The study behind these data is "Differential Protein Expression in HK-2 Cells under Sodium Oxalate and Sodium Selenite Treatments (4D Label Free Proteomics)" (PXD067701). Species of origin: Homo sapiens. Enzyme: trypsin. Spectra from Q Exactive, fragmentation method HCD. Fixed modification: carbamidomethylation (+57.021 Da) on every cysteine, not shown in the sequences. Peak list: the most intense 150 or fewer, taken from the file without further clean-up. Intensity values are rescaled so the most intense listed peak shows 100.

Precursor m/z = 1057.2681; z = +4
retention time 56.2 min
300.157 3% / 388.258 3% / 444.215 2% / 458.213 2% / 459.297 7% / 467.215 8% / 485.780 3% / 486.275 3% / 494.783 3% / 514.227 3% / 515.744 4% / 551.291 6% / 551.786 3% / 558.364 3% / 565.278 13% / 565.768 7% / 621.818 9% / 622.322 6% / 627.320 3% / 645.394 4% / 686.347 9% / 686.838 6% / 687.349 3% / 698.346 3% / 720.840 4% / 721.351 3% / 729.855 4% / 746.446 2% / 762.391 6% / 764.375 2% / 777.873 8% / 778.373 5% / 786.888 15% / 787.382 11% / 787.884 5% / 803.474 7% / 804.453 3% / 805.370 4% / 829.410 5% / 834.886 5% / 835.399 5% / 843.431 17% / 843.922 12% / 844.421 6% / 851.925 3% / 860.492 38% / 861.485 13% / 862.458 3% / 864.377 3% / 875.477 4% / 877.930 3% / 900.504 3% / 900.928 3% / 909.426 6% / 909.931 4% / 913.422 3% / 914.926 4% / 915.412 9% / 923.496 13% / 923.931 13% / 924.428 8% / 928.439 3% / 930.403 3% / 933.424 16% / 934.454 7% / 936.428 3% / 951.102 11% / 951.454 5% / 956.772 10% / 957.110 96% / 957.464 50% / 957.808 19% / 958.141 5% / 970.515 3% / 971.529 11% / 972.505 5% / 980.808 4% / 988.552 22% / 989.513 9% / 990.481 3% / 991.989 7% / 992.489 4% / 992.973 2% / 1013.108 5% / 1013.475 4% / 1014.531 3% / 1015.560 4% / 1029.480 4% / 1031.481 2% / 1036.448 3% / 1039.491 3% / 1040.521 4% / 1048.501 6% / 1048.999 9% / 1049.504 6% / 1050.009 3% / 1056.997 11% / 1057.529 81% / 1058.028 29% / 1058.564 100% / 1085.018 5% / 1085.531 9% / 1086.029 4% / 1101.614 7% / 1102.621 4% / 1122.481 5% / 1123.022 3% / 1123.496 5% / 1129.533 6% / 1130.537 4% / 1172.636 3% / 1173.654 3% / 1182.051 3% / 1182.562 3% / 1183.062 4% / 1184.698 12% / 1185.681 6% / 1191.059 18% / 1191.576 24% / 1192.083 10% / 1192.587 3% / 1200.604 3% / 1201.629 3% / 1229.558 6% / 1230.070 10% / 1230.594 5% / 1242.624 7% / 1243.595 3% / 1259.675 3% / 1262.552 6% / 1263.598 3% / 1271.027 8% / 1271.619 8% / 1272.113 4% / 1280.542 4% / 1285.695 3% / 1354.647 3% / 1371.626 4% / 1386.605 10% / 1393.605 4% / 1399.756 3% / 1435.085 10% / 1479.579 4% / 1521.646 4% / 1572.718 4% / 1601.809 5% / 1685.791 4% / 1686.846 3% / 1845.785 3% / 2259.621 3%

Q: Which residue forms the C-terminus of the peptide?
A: K (lysine).

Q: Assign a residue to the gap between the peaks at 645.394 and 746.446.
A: Gap: 101.052 | Match: threonine (T) | Residue mass: 101.048

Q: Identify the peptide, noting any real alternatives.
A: ATEQHHTQPVLESNLCPDWPSHSEDASALQGGTSVAQIK (99%)

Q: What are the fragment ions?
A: 388.258 -> y3 | 458.213 -> b8-H2O++ | 459.297 -> y4 | 467.215 -> b8++ | 485.780 -> y10-H2O++ | 494.783 -> y10++ | 515.744 -> b9++ | 558.364 -> y5 | 565.278 -> b10++ | 621.818 -> b11++ | 622.322 -> b11++ isotope | 645.394 -> y6 | 686.347 -> b12++ | 720.840 -> b13-H2O++ | 721.351 -> b13-NH3++ | 729.855 -> b13++ | 746.446 -> y7 | 777.873 -> b14-H2O++ | 778.373 -> b14-H2O++ isotope | 786.888 -> b14++ | 803.474 -> y8 | 805.370 -> b7 | 843.431 -> b15++ | 860.492 -> y9 | 914.926 -> b16-NH3++ | 915.412 -> b8-H2O | 933.424 -> b8 | 934.454 -> y19-H2O++ | 971.529 -> y10-NH3 | 988.552 -> y10 | 991.989 -> y20++ | 992.489 -> y20++ isotope | 1029.480 -> b18++ | 1039.491 -> y38++++ | 1085.018 -> y21++ | 1101.614 -> y11 | 1102.621 -> y11 isotope | 1129.533 -> b10 | 1130.537 -> b10 isotope | 1182.051 -> y23-H2O++ | 1182.562 -> y23-H2O++ isotope | 1183.062 -> y23-H2O++ 2nd isotope | 1191.059 -> y23++ | 1242.624 -> b11 | 1259.675 -> y13 | 1262.552 -> y24-NH3++ | 1354.647 -> b12-NH3 | 1572.718 -> b14 | 1685.791 -> b15